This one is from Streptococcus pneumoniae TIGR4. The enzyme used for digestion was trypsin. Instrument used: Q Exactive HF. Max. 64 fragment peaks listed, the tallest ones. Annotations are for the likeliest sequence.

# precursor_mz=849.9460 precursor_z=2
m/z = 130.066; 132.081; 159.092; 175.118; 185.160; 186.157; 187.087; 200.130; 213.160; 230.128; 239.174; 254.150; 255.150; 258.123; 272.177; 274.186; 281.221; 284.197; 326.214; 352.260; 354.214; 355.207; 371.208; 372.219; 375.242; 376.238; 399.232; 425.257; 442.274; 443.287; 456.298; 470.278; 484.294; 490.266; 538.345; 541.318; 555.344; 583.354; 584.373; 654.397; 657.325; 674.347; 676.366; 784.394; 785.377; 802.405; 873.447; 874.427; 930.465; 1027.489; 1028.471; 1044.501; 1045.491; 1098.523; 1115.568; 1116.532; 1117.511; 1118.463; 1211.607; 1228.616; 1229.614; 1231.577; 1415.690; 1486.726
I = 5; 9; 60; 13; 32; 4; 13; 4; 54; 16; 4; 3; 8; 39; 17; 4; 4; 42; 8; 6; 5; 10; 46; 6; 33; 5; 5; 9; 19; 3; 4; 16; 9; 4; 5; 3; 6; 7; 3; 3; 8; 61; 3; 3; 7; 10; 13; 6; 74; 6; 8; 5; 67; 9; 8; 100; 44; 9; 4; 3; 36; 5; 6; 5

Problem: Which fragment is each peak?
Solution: 175.118 -> y1+; 274.186 -> y2+; 490.266 -> y4+; 674.347 -> y6+; 802.405 -> y7+; 873.447 -> y8+; 930.465 -> y9+; 1045.491 -> y10+; 1116.532 -> y11+; 1229.614 -> y12+; 1415.690 -> y13+; 1486.726 -> y14+; 213.160 -> b2+; 284.197 -> b3+; 470.278 -> b4+; 583.354 -> b5+; 654.397 -> b6+; 657.325 -> y6-NH3+; 784.394 -> y7-H2O+; 785.377 -> y7-NH3+; 1027.489 -> y10-H2O+; 1028.471 -> y10-NH3+; 1098.523 -> y11-H2O+; 1211.607 -> y12-H2O+; 230.128 -> int AW-CO; 258.123 -> int AW; 371.208 -> int LAW; 484.294 -> int LAWL; 159.092 -> imm W

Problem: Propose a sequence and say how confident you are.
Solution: VLAWLAN[+0.9840]GAQPSDTVR
Reliability: 0.99

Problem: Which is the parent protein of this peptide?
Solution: Small ribosomal subunit protein bS16 (rpsP, P66444), residues 56 to 71.

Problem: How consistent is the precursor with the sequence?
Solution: The m/z calculates to 849.9441, so the error is +2.2 ppm.